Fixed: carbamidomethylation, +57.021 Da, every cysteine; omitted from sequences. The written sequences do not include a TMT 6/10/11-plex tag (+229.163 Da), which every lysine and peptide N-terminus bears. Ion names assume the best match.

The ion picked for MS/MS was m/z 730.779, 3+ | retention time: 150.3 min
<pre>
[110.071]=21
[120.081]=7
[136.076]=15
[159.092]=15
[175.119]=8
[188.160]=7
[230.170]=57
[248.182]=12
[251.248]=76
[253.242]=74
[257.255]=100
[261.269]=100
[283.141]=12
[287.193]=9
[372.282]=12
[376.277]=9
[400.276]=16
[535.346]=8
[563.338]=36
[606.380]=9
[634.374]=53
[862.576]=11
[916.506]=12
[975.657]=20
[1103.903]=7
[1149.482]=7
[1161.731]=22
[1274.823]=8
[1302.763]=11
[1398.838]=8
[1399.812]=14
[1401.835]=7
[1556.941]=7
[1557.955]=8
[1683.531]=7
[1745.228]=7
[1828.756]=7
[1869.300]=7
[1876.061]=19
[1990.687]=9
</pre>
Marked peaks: 376.28 is y1, 862.58 is y3, 975.66 is y4, 1161.73 is y5, 1274.82 is y6, 1556.94 is y9, 287.19 is b1, 400.28 is b2, 563.34 is b3, 634.37 is b4, 916.51 is b7, 372.28 is a2, 535.35 is a3, 606.38 is a4, 283.14 is internal PGQ, 136.08 is Imm-Y, 159.09 is Imm-W, 230.17 is intact tag, 1557.96 is y9 M+1
Proposed peptide: GLYAPGQLWLEKK (99%)
Matched intensity: 40%
Bonds covered: 9 of 12
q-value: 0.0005
Protein match: Signal peptidase complex catalytic subunit SEC11 (MGAL_10B032605, A0A8B6BZM8)
Protein positions: 137-149
Species: Mytilus galloprovincialis
Measured neutral mass: 2189.315 Da

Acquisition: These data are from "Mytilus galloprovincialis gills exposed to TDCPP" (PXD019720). Source species: Mytilus galloprovincialis. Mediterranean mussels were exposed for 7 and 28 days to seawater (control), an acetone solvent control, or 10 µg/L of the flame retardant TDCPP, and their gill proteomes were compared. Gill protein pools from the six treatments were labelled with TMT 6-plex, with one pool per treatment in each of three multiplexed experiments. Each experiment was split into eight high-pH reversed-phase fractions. Recorded for this sample: run type: fraction series; material: gills; mixed conditions: control, solvent control (acetone) and TDCPP 10 µg/L at 7 and 28 days; extract: high pH reversed-phase peptide fraction; fraction: fraction 8. Digestion of the proteins employed trypsin. The experiment used LTQ Orbitrap Elite as its mass spectrometer.